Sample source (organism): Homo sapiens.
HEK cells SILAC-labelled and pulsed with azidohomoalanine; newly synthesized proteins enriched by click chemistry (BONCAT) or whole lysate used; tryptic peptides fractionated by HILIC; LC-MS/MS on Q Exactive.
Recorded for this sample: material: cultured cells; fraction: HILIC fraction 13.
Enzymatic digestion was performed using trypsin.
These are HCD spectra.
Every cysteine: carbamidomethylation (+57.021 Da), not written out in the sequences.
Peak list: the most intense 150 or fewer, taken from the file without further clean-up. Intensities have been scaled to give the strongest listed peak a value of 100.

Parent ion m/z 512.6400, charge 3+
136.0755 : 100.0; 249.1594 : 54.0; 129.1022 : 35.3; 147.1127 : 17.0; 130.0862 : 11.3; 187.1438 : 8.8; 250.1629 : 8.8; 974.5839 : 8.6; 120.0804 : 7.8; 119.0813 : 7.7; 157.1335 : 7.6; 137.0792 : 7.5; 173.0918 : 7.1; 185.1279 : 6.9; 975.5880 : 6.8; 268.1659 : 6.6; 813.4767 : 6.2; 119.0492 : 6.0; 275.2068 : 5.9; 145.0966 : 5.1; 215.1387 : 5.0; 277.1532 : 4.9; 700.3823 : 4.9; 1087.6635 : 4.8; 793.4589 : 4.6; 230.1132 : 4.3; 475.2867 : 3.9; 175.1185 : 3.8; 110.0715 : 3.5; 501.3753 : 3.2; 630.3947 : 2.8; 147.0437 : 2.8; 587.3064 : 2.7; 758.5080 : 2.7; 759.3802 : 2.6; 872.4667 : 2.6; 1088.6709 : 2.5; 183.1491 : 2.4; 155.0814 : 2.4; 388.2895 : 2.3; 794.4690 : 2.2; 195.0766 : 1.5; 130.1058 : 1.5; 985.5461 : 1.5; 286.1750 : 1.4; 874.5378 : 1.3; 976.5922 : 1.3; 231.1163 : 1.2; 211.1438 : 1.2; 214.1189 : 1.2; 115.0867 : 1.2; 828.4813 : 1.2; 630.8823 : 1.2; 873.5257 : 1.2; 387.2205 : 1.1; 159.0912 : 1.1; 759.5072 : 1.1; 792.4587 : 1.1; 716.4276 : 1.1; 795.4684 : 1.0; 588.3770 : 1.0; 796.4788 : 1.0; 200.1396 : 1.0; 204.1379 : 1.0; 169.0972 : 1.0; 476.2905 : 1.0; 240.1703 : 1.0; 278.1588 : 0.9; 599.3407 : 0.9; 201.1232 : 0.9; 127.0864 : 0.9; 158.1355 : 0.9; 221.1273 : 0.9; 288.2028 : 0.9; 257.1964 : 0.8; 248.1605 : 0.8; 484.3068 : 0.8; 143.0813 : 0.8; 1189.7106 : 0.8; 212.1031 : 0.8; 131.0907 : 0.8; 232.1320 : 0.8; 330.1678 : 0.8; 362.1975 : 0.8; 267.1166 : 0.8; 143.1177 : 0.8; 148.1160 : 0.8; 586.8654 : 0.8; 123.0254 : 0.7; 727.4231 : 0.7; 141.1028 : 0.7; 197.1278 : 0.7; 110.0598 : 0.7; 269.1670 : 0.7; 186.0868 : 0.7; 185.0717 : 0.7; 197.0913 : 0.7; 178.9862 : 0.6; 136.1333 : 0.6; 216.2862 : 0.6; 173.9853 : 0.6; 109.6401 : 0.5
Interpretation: YIATITDKELLKK
How sure: 99%
Close rivals: -
Modifications: none
Error: +0.7 ppm
Intensity explained: 75%
Cleavages seen: 9 of 12
Protein match: Ankyrin repeat and KH domain-containing protein 1 (ANKHD1, Q8IWZ3)
Position in protein: 1393-1405
Observed mass: 1534.898 Da
Labelled peaks: 136.08 -> imm Y, 249.16 -> a2, 129.10 -> y1-H2O, 147.11 -> y1, 130.09 -> y1-NH3, 187.14 -> TI-CO internal, 250.16 -> a2 isotope, 974.58 -> y8, 157.13 -> IA-CO internal, 137.08 -> imm Y isotope, 173.09 -> AT internal, 185.13 -> IA internal, 975.59 -> y8 isotope, 268.17 -> IAT-H2O internal, 275.21 -> y2, 145.10 -> AT-CO internal, 215.14 -> TI internal, 277.15 -> b2, 1087.66 -> y9, 501.38 -> y4, 758.51 -> y6, 1088.67 -> y9 isotope, 155.08 -> AT-H2O internal, 388.29 -> y3, 130.11 -> y1-H2O isotope, 286.18 -> IAT internal, 976.59 -> y8 2nd isotope, 873.53 -> y7, 387.22 -> ATIT internal, 759.51 -> y6 isotope, 278.16 -> b2 isotope, 158.14 -> IA-CO internal isotope, 257.20 -> y2-H2O, 484.31 -> KELL internal, 131.09 -> y1-NH3 isotope, 148.12 -> y1 isotope, 197.13 -> TI-H2O internal, 269.17 -> IAT-H2O internal isotope